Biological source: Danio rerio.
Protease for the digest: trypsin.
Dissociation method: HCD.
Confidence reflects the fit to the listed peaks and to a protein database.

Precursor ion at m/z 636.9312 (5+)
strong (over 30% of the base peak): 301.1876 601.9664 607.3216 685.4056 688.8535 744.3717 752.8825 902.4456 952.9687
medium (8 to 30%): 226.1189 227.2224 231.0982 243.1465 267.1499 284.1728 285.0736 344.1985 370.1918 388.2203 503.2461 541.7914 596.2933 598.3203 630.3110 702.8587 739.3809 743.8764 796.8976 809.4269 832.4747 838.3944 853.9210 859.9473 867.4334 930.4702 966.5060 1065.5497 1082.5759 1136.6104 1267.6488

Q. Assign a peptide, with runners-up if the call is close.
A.
- VNKPVFFTETLTPNSTHMAVVQHVDSPGK (confidence 99%)

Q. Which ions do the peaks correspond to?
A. int(TE) 231.0982 | int(NK) 243.1465 | y3 301.1876 | int(PVF) 344.1985 | y7²⁺ 370.1918 | y4 388.2203 | y5 503.2461 | y17³⁺ 601.9664 | b6 685.4056 | y13²⁺ 702.8587 | y7 739.3809 | y14-H2O²⁺ 744.3717 | y15²⁺ 796.8976 | b7 832.4747 | y16²⁺ 853.9210 | y8 867.4334 | y17²⁺ 902.4456 | y18²⁺ 952.9687 | y9 966.5060 | y11 1136.6104 | y12 1267.6488